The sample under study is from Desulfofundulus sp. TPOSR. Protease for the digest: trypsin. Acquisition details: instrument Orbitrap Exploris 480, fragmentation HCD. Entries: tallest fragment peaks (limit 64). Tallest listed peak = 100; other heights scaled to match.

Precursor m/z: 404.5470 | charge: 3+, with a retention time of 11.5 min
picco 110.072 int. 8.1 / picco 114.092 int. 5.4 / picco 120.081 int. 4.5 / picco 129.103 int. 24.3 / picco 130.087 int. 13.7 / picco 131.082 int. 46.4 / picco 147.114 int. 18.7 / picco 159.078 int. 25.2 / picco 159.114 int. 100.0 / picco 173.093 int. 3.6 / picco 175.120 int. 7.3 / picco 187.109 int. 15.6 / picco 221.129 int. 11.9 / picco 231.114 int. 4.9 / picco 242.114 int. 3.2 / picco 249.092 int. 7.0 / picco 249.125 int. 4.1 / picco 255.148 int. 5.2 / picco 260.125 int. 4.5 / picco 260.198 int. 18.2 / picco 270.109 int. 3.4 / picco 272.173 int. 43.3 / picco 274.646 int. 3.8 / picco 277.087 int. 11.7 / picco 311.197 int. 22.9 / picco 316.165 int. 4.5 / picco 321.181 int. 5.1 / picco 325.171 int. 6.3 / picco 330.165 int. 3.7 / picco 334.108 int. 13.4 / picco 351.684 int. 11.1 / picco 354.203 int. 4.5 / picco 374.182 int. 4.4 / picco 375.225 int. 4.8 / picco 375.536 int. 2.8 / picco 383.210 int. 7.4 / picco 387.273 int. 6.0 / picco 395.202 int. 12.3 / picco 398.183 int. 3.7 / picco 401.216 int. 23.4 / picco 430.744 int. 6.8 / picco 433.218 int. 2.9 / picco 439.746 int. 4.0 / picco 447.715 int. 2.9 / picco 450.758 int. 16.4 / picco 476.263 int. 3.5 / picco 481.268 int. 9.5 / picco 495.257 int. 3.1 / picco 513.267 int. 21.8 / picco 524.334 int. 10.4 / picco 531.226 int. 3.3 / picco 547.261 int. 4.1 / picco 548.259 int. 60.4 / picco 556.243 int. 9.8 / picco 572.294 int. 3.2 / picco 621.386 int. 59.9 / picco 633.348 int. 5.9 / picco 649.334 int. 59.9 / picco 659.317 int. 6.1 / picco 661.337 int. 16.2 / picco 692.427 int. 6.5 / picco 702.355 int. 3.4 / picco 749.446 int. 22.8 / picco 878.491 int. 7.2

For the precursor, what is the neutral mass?
1210.619 Da, where the mass equals 3 times (m/z − 1.00728).

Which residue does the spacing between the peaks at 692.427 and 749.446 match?
Delta = 57.019; match: glycine (G) (residue mass 57.021).

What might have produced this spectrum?
SVM(+15.99)EGAPHRVL, 0.99

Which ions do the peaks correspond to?
159.114: a2; 621.386: y5; 311.197: y5^2; 749.446: y7; 513.267: y9^2; 187.109: b2; 334.108: M(+15.99)EG internal; 524.334: y4; 481.268: y9-64^2; 110.072: H immonium; 878.491: y8; 430.744: y8-18^2; 692.427: y6; 387.273: y3; 114.092: y1-18; 375.225: y7^2; 439.746: y8^2; 375.536: y10^3